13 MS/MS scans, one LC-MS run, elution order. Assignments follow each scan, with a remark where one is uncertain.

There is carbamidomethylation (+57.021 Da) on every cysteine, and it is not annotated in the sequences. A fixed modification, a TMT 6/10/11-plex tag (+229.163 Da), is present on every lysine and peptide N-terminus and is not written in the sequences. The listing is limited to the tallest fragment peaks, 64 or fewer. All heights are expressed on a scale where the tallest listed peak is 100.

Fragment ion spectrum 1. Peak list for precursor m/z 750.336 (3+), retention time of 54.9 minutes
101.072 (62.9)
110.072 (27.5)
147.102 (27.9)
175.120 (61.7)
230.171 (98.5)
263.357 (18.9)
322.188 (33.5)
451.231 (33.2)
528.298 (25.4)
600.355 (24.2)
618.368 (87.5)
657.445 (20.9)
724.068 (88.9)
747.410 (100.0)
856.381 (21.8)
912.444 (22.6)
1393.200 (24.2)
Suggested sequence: LSSTETSQSQSS[+79.9663]HEEFR (long shot); alternatively LSSTETSQSQS[+79.9663]SHEEFR (long shot); alternatively LSSTETSQS[+79.9663]QSSHEEFR (long shot); alternatively LSSTETS[+79.9663]QSQSSHEEFR (long shot)
Positional isomers that this scan does not fully resolve.
Protein: Connector enhancer of kinase suppressor of ras 2 (Cnksr2, Q80YA9)
Location: 730-746
Precursor neutral mass: 2247.986 Da
Assignments for the first candidate: b5 = 747.410, intact tag = 230.171, b4 = 618.368, imm(Q) = 101.072, y1 = 175.120, y2 = 322.188, y3 = 451.231, imm(H) = 110.072, b4-H2O = 600.355

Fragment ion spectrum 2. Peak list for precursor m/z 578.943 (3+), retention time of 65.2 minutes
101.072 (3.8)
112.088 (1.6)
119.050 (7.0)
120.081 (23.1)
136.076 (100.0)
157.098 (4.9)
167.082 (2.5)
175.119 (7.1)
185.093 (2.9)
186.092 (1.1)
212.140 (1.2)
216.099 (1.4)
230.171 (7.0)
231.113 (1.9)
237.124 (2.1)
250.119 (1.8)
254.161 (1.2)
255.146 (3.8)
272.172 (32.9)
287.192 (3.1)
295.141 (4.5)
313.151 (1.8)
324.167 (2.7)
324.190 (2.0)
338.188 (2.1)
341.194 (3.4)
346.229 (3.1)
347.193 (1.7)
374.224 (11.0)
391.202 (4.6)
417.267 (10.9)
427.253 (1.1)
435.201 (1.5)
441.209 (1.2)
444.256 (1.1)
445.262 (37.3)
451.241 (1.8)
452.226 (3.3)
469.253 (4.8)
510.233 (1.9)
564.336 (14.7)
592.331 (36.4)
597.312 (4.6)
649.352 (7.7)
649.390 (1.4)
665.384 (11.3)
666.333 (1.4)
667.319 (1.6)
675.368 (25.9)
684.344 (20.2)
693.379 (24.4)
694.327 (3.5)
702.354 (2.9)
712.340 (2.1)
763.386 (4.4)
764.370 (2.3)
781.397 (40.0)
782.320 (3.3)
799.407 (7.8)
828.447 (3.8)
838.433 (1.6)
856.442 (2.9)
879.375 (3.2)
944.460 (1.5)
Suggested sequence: GSAFTYPSQQS[+79.9663]PR (near certain)
Share of listed intensity explained: 87%
Backbone bonds with an ion: 9 of 12
Protein: Potassium voltage-gated channel subfamily KQT member 3 (Kcnq3, Q8K3F6)
Location: 589-601
Precursor neutral mass: 1733.807 Da
Residues whose order the peaks leave open: S8-S11
Assignments: imm(Y) = 136.076, y7-H3PO4 = 781.397, b3 = 445.262, b4 = 592.331, y2 = 272.172, b5-H2O = 675.368, b5 = 693.379, imm(F) = 120.081, y6-H3PO4 = 684.344, a4 = 564.336, a5 = 665.384, b2 = 374.224, a3 = 417.267, y1 = 175.119, intact tag = 230.171, int PS-CO = 157.098, y4-H3PO4 = 469.253, y7-H3PO4^2 = 391.202, y5-H3PO4 = 597.312, int PSQ-H2O = 295.141, imm(Q) = 101.072, y2-NH3 = 255.146, a6 = 828.447, y3-H3PO4 = 341.194, y6 = 782.320, y7 = 879.375, a2 = 346.229, b1 = 287.192, int PS = 185.093, b6 = 856.442, int PS-H2O = 167.082, int PSQ = 313.151, b6-H2O = 838.433, imm(R-NH3) = 112.088, y8-H3PO4 = 944.460, int SQ = 216.099, int PSQQ = 441.209, y2-H2O = 254.161, b3-H2O = 427.253

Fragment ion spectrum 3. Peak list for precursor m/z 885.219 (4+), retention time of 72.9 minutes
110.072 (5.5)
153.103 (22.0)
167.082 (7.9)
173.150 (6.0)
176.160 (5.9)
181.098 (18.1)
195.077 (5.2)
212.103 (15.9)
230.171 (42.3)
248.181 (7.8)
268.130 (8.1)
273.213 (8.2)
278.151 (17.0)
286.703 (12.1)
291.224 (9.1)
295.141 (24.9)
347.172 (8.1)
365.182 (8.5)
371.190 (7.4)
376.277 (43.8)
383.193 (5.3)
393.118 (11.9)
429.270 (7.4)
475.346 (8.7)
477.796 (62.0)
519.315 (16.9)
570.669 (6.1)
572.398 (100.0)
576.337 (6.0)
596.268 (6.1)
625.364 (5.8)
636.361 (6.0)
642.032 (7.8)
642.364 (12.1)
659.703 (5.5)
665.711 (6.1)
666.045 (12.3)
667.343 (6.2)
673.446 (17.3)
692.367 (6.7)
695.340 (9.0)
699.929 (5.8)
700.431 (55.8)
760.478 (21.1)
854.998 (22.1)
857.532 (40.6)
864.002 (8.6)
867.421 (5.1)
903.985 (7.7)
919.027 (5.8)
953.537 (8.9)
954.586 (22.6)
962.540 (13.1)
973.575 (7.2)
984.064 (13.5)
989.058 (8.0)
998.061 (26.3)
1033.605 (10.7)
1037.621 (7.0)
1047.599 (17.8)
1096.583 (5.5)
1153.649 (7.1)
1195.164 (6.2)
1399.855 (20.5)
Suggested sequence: EQKEKS[+79.9663]PPDQSAVPNT[+79.9663]PPSTPVK (near certain)
Share of listed intensity explained: 66%
Backbone bonds with an ion: 10 of 22
Protein: Alpha-adducin (Add1, Q9QYC0)
Location: 595-617
Precursor neutral mass: 3536.847 Da
Residues whose order the peaks leave open: E1-E4, K5-D9, Q10-V13, P14-T16
Assignments: y3 = 572.398, y7^2 = 477.796, b6-H3PO4^2 = 700.431, y1 = 376.277, intact tag = 230.171, y6 = 857.532, b12-H3PO4^2 = 998.061, y7 = 954.586, b9-H3PO4^2 = 854.998, y5 = 760.478, b6-H3PO4 = 1399.855, b13-H3PO4^2 = 1047.599, y4 = 673.446, y8-H3PO4^2 = 519.315, int PN = 212.103, b11-H3PO4^2 = 962.540, y3^2 = 286.703, int PNT[+79.9663] = 393.118, y2 = 475.346, b9^2 = 903.985, y6^2 = 429.270, b4 = 973.575, y8-H3PO4 = 1037.621, int PPDQSA = 596.268, y9-H3PO4^2 = 576.337, b10-H3PO4^2 = 919.027, b13^2 = 1096.583, int PPST = 383.193

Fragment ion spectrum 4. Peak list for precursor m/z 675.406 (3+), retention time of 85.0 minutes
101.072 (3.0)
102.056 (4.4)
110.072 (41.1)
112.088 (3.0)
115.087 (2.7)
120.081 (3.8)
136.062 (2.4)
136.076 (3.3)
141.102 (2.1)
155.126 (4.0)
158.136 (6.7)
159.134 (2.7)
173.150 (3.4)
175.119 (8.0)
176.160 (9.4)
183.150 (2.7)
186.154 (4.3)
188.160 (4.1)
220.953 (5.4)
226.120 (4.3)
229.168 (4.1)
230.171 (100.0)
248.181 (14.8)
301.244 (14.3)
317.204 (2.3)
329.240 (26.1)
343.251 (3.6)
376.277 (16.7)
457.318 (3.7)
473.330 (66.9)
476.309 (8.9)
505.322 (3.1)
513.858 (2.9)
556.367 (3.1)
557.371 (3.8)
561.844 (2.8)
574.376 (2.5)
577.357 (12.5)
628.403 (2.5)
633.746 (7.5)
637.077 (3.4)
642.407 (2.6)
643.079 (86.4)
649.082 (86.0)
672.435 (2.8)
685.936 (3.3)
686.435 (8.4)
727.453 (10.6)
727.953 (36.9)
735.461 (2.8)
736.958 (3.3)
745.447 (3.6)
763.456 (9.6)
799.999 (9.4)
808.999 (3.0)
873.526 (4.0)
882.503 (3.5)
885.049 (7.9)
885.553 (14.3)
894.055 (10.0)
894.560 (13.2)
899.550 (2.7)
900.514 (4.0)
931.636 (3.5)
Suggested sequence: VFTVSHIKT[+79.9663]PK (near certain)
Share of listed intensity explained: 45%
Backbone bonds with an ion: 8 of 10
Protein: Synaptic vesicle glycoprotein 2B (Sv2b, Q8BG39)
Location: 334-344
Precursor neutral mass: 2023.196 Da
Residues whose order the peaks leave open: V4-S5, I7-K8
Assignments: intact tag = 230.171, y2 = 473.330, imm(H) = 110.072, b1 = 329.240, y1 = 376.277, a1 = 301.244, b3 = 577.357, b9-H3PO4^2 = 727.453, b5 = 763.456, b2 = 476.309, b6 = 900.514, imm(F) = 120.081, y4-H3PO4^2 = 457.318, b5-H2O = 745.447, b6-H2O = 882.503, b8^2 = 685.936, y3-H3PO4 = 556.367, y5-H3PO4^2 = 513.858, a5 = 735.461

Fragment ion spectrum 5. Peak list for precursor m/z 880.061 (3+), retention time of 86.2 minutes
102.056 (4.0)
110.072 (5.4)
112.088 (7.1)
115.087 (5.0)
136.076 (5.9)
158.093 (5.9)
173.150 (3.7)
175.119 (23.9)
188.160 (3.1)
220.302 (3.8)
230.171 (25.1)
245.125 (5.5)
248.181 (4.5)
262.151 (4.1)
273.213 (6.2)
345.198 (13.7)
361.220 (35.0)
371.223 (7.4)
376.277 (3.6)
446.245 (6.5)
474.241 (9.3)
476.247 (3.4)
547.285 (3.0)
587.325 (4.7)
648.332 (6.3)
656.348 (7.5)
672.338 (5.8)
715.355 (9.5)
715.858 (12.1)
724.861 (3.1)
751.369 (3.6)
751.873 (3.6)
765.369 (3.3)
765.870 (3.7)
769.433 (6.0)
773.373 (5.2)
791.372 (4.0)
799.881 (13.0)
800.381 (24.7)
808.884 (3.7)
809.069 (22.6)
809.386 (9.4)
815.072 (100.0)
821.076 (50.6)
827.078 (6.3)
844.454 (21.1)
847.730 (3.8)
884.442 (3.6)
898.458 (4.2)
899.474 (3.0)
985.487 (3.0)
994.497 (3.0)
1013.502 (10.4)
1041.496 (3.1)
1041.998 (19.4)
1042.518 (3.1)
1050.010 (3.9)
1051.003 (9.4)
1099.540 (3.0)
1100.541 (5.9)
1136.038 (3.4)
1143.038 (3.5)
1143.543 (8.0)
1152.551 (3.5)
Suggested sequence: DELS[+79.9663]LEDSSRGES[+79.9663]PVTADVSR (near certain)
Share of listed intensity explained: 40%
Backbone bonds with an ion: 10 of 20
Protein: Stromal interaction molecule 2 (Stim2, P83093)
Location: 628-648
Precursor neutral mass: 2637.161 Da
Residues whose order the peaks leave open: S4-S13, P14-V15
Assignments: y3 = 361.220, intact tag = 230.171, y1 = 175.119, y8 = 844.454, b1 = 345.198, y14-H3PO4^2+i = 715.858, b7-H3PO4 = 1013.502, y14-H3PO4^2 = 715.355, b2 = 474.241, b4-H3PO4 = 656.348, imm(R-NH3) = 112.088, a2 = 446.245, y6 = 648.332, b5-H3PO4 = 769.433, y1-NH3 = 158.093, b8-H3PO4 = 1100.541, b10-H3PO4^2 = 672.338, y2-NH3 = 245.125, b3 = 587.325, y2 = 262.151, imm(E) = 102.056, b12-H3PO4^2+i = 765.870, y4 = 476.247, b12-H3PO4^2 = 765.369, y10-H3PO4 = 1042.518, y11-H3PO4 = 1099.540, y5 = 547.285

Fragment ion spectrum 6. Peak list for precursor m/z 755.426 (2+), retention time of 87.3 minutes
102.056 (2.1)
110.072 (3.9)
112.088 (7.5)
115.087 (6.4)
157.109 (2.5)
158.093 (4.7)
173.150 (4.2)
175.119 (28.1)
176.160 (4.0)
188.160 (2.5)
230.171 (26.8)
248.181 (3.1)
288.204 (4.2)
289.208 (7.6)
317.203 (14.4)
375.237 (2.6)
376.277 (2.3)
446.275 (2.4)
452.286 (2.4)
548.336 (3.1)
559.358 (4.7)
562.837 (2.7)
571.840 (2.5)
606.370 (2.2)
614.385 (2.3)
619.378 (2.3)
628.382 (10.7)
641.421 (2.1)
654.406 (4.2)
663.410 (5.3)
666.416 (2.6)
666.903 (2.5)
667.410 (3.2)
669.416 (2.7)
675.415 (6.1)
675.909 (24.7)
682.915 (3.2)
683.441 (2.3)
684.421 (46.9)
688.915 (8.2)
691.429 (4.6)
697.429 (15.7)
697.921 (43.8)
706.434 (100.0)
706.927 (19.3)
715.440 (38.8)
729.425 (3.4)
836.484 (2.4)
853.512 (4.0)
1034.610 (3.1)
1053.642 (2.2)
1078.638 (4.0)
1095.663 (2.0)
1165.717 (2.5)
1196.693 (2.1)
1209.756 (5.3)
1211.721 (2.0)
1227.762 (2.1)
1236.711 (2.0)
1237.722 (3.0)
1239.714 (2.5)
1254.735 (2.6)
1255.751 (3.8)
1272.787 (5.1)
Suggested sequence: SPLRTS[+79.9663]LASLR (very likely); alternatively SPLRT[+79.9663]SLASLR (long shot)
Positional isomers that this scan does not fully resolve.
Share of listed intensity explained: 43%
Backbone bonds with an ion: 7 of 10
Protein: Junctophilin-1 (Jph1, Q9ET80)
Location: 157-167
Precursor neutral mass: 1508.837 Da
Residues whose order the peaks leave open: P2-R4, T5-S6
Assignments for the first candidate: precursor-H3PO4^2 = 706.434, y1 = 175.119, intact tag = 230.171, b1 = 317.203, y6-H3PO4 = 628.382, a1 = 289.208, imm(R-NH3) = 112.088, y5 = 559.358, y1-NH3 = 158.093, y2 = 288.204, b6-H3PO4 = 853.512, y7-H3PO4 = 729.425, y10-H3PO4^2 = 548.336, b9-H3PO4^2 = 562.837, b4-NH3 = 666.416, y3 = 375.237, y1-H2O = 157.109, y4 = 446.275, b10-H3PO4^2 = 619.378, b4 = 683.441, y10-H3PO4 = 1095.663

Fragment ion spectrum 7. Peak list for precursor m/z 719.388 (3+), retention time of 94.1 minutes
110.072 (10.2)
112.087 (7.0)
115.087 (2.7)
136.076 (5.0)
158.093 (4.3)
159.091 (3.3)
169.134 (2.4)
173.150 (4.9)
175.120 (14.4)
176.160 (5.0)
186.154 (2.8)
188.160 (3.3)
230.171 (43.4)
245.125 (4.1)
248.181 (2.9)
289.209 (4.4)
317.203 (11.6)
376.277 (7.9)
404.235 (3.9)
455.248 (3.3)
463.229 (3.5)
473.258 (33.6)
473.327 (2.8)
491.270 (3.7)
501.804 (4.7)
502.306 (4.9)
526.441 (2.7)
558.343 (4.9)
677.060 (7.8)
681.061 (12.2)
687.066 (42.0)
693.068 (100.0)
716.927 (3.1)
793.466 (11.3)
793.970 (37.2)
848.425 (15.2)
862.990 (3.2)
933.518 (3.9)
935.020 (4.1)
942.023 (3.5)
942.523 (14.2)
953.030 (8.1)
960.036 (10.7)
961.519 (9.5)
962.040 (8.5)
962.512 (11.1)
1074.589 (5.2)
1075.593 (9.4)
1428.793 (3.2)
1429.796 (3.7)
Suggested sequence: SSS[+79.9663]PGKLLGSGLAGGSSR (very likely)
Share of listed intensity explained: 30%
Backbone bonds with an ion: 7 of 17
Protein: CLIP-associating protein 1 (Clasp1, Q80TV8)
Location: 686-703
Precursor neutral mass: 2155.142 Da
Residues whose order the peaks leave open: P4-K6, G9-A13, G14-S17
Assignments: intact tag = 230.171, b3-H3PO4 = 473.258, y10 = 848.425, y1 = 175.120, b1 = 317.203, y15^2 = 793.466, imm(R-NH3) = 112.087, y12 = 1074.589, a1 = 289.209, y1-NH3 = 158.093, y2-NH3 = 245.125, b2 = 404.235, y5 = 463.229

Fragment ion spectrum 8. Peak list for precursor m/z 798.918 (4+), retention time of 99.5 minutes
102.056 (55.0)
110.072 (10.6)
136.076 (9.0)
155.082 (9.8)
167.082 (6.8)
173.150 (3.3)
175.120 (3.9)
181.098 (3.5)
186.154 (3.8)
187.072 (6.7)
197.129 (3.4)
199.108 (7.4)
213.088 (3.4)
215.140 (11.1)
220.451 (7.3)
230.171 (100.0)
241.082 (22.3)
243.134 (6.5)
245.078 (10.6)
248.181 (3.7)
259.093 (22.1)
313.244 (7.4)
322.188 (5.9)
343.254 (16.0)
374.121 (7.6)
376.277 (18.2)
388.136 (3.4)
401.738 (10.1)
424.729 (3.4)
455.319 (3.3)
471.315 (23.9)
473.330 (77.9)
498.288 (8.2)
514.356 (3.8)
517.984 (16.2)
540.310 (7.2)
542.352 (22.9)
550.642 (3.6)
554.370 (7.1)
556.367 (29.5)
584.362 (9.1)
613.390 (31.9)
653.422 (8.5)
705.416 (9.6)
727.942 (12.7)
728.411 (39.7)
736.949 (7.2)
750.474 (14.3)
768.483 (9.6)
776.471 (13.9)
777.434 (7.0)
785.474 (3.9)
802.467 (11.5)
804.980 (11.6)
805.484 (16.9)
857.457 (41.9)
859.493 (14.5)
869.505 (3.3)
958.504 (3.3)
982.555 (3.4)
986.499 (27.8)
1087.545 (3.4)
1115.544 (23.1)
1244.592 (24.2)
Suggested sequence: LQAADEEEELEGPPSYKPPT[+79.9663]PK (near certain)
Share of listed intensity explained: 82%
Backbone bonds with an ion: 13 of 21
Protein: Nectin-2 (Nectin2, P32507)
Location: 382-403
Precursor neutral mass: 3191.643 Da
Residues whose order the peaks leave open: L10-G12, P13-K17, P18-T20
Assignments: intact tag = 230.171, y2 = 473.330, imm(E) = 102.056, b6 = 857.457, b5 = 728.411, b4 = 613.390, y3-H3PO4 = 556.367, b7 = 986.499, b9 = 1244.592, b2 = 471.315, b8 = 1115.544, b3 = 542.352, int EE-H2O = 241.082, int EE = 259.093, y1 = 376.277, y11-H3PO4^2+i = 805.484, b1 = 343.254, y5-H3PO4 = 750.474, y10-H3PO4^2 = 776.471, y9-H3PO4^2 = 727.942, y11-H3PO4^2 = 804.980, int PPSYK = 802.467, int EL-CO = 215.140, int DE = 245.078, int GP = 155.082, int PSYK = 705.416, imm(Y) = 136.076, y4-H3PO4 = 653.422, int DEE = 374.121, y6-H3PO4^2 = 554.370, int AD = 187.072, int EL = 243.134, a3 = 514.356, y10^3 = 550.642, a8 = 1087.545, int EEE = 388.136, y5^2 = 424.729, y12-H3PO4^2 = 869.505, y2-H2O = 455.319, a7 = 958.504

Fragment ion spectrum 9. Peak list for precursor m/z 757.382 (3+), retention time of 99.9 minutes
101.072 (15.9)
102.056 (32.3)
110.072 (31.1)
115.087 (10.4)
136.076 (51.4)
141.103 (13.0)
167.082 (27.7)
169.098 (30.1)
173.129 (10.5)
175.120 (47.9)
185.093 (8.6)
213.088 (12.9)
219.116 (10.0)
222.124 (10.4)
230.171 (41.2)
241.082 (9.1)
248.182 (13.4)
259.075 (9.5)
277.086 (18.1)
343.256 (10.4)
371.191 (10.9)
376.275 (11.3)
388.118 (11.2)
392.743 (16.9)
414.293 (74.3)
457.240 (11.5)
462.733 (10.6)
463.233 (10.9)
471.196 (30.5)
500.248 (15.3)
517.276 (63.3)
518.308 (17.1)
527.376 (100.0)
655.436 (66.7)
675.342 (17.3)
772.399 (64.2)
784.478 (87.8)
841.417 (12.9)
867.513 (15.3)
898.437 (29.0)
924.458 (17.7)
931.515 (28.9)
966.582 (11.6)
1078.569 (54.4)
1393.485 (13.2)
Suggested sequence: LAIQEM[+15.9949]VSLTS[+79.9663]PSAPASSR (very likely)
Share of listed intensity explained: 68%
Backbone bonds with an ion: 10 of 18
Protein: Liprin-alpha-3 (Ppfia3, P60469)
Location: 896-914
Precursor neutral mass: 2269.124 Da
Residues whose order the peaks leave open: V7-S11, S13-A14, P15-S18
Assignments: b3 = 527.376, b5 = 784.478, b2 = 414.293, b4 = 655.436, y8 = 772.399, y5 = 517.276, y1 = 175.120, intact tag = 230.171, imm(E) = 102.056, int AP = 169.098, b6 = 931.515, int PS-H2O = 167.082, int EM[+15.9949] = 277.086, y7 = 675.342, imm(Q) = 101.072, b6-CH4SO = 867.513, y5-NH3 = 500.248, int AP-CO = 141.103, y9-H3PO4 = 841.417, b7-CH4SO = 966.582, int IQE = 371.191, b1 = 343.256, int EM[+15.9949]-H2O = 259.075, int PS = 185.093

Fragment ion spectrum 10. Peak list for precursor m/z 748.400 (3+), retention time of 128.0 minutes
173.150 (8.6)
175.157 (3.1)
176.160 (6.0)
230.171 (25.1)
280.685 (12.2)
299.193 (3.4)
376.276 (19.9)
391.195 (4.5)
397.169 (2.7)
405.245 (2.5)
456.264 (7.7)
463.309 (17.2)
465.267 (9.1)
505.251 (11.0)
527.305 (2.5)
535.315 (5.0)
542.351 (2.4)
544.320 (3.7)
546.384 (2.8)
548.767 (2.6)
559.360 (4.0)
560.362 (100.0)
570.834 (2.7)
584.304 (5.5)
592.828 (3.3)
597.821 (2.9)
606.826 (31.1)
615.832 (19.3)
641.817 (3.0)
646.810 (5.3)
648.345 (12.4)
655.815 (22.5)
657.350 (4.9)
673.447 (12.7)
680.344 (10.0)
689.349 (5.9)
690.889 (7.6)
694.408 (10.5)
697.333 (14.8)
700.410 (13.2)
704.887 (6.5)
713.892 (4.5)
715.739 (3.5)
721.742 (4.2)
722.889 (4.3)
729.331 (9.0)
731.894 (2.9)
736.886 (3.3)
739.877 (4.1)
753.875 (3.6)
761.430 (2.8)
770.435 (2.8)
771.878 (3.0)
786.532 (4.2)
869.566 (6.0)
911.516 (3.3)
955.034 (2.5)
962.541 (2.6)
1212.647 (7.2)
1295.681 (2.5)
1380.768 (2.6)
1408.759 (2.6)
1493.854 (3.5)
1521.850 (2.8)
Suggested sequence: S[+79.9663]LDRLDSVDM[+15.9949]LLPSK (near certain)
Share of listed intensity explained: 61%
Backbone bonds with an ion: 10 of 14
Protein: Disks large-associated protein 4 (Dlgap4, B1AZP2)
Location: 415-429
Precursor neutral mass: 2242.178 Da
Residues whose order the peaks leave open: L2-R4, L5-D6, V8-D9
Assignments: y3 = 560.362, b9-H3PO4^2 = 606.826, intact tag = 230.171, b9^2 = 655.815, y1 = 376.276, y2 = 463.309, y4 = 673.447, y3^2 = 280.685, b6^2 = 505.251, b10-H3PO4^2 = 680.344, b10^2 = 729.331, b6-H3PO4^2 = 456.264, b9-H3PO4 = 1212.647, y6-CH4SO = 869.566, b9-H2O^2 = 646.810, b4^2 = 391.195, y5 = 786.532, precursor-H3PO4^3 = 715.739, b11-H3PO4^2 = 736.886, b6-H3PO4 = 911.516, b1 = 397.169, b7^2 = 548.767, b3-H3PO4 = 527.305, y3-H2O = 542.351

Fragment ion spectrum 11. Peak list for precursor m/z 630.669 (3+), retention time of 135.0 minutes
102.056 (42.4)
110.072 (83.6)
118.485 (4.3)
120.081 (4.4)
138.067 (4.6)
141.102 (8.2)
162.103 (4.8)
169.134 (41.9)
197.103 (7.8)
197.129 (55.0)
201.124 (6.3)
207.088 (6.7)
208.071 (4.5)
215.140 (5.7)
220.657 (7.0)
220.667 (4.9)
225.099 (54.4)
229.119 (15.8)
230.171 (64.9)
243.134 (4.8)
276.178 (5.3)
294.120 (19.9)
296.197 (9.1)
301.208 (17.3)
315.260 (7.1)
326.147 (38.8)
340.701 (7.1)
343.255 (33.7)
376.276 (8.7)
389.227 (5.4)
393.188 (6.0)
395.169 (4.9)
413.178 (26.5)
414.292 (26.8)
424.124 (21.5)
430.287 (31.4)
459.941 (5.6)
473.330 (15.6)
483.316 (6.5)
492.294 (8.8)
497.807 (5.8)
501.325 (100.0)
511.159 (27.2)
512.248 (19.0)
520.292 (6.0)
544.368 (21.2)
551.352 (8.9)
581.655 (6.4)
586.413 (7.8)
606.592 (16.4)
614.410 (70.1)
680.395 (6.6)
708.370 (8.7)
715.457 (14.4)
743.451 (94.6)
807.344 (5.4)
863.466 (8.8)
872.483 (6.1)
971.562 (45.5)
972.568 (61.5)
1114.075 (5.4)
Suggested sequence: LSAIEIDIPVVSHST[+79.9663] (toss-up); alternatively LSAIEIDIPVVSHS[+79.9663]T (toss-up)
Positional isomers that this scan does not fully resolve.
Protein: Claudin-12 (Cldn12, Q9ET43)
Location: 230-244
Precursor neutral mass: 1888.985 Da
Assignments for the first candidate: b3 = 501.325, b5 = 743.451, imm(H) = 110.072, b4 = 614.410, intact tag = 230.171, int PV = 197.129, int SH = 225.099, b7 = 971.562, y1-H3PO4 = 102.056, int PV-CO = 169.134, y3-H3PO4 = 326.147, b1 = 343.255, b2 = 430.287, y4 = 511.159, y4-H3PO4 = 413.178, y3 = 424.124, y5-H3PO4 = 512.248, int ID = 229.119, a3 = 473.330, a5 = 715.457, int PVV = 296.197, y7-H3PO4 = 708.370, a4 = 586.413, int SH-CO = 197.103, a1 = 315.260, int SH-H2O = 207.088, b3-H2O = 483.316, int ID-CO = 201.124, int PVVSH = 520.292, int IE-CO = 215.140, int IE = 243.134

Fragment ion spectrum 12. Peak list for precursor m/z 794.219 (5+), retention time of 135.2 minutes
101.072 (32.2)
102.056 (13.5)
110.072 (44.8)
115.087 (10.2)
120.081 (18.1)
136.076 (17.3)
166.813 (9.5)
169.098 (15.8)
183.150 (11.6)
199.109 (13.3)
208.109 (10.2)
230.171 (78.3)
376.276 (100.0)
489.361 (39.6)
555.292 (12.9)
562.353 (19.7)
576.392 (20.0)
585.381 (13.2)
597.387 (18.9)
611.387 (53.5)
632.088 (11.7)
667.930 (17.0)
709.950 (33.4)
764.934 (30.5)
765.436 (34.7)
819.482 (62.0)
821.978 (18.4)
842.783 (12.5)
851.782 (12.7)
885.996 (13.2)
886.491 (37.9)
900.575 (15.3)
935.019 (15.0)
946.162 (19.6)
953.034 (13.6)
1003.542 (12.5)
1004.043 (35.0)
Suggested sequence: RRPTPATLVLTSDQS[+79.9663]S[+79.9663]PEIDEDRIPNSLLK (very likely)
Share of listed intensity explained: 53%
Backbone bonds with an ion: 9 of 29
Protein: Protein phosphatase 1 regulatory subunit 1A (Ppp1r1a, Q9ERT9)
Location: 32-61
Precursor neutral mass: 3966.059 Da
Residues whose order the peaks leave open: R1-V9, T11-D13, Q14-P17, E18-I19, D20-D22, R23-I24, P25-L28
Assignments: y1 = 376.276, intact tag = 230.171, b13^2 = 819.482, b9^2 = 611.387, y2 = 489.361, y11^2+i = 765.436, imm(Q) = 101.072, y11^2 = 764.934, b10^2 = 667.930, y6 = 900.575, imm(E) = 102.056, y8^2 = 585.381, y13^2 = 885.996

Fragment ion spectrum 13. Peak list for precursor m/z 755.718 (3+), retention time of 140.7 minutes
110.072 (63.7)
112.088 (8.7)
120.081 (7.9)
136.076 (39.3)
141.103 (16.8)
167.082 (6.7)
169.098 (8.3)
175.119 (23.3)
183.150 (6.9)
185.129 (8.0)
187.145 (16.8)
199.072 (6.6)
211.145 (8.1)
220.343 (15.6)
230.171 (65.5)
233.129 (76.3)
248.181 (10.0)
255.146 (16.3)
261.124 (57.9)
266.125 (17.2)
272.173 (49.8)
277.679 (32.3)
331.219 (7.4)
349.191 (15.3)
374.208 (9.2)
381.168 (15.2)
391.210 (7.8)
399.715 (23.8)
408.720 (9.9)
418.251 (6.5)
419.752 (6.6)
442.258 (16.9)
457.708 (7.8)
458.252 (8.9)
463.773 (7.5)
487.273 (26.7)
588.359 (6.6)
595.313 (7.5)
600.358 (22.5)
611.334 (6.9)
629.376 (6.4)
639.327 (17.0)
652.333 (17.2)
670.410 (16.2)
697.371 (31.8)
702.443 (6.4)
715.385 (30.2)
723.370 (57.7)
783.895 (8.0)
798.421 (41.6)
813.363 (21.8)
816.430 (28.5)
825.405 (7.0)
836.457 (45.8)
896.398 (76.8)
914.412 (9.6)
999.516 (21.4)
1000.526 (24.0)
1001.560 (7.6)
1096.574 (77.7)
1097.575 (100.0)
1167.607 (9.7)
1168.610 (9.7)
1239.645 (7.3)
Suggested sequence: TSS[+79.9663]LDTLAAPYLAGHWPR (very likely); alternatively TS[+79.9663]SLDTLAAPYLAGHWPR (long shot)
Positional isomers that this scan does not fully resolve.
Share of listed intensity explained: 76%
Backbone bonds with an ion: 14 of 17
Protein: Protein FAM117B (Fam117b, Q3U3E2)
Location: 214-231
Precursor neutral mass: 2264.132 Da
Residues whose order the peaks leave open: S3-D5, L7-A8
Assignments for the first candidate: y9+i = 1097.575, y9 = 1096.574, b6-H2O = 896.398, int PY-CO = 233.129, intact tag = 230.171, imm(H) = 110.072, int PY = 261.124, y6 = 723.370, y2 = 272.173, y7 = 836.457, imm(Y) = 136.076, b5-H3PO4 = 715.385, b6-H3PO4 = 816.430, b3-H3PO4 = 487.273, y8+i = 1000.526, y1 = 175.119, b4-H3PO4 = 600.358, b5 = 813.363, y8 = 999.516, int AGH = 266.125, y5 = 652.333, int PYLAGH = 639.327, int AP-CO = 141.103, y2-NH3 = 255.146, int GHW = 381.168, y10+i = 1168.610, y10 = 1167.607, b6 = 914.412, int PYL = 374.208, y3 = 458.252, imm(R-NH3) = 112.088, int AP = 169.098, int LA = 185.129, y4 = 595.313, b1 = 331.219, b2 = 418.251

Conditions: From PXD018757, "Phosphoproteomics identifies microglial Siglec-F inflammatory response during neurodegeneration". The origin of the sample is Mus musculus. Phosphoproteomics of mouse models of neurodegeneration (CK-p25, 5XFAD, Tau P301S) in hippocampus and cortex, compared with wild-type or control mice. TMT-multiplexed peptides were enriched for phosphotyrosine, MAPK/CDK substrate motifs or global phosphopeptides. Urea lysis, trypsin digestion, TMT 6/10-plex labelling, pTyr IP plus IMAC, pSer/pThr motif IP, high-pH fractionation, Fe-NTA; nanoLC-MS/MS on Q Exactive Plus/HF-X Orbitrap, HCD. Recorded for this sample: method: TMT labelled, phosphopeptide enrichment, LC-MS/MS. The peptides come from proteins digested with trypsin. Acquired with HCD fragmentation.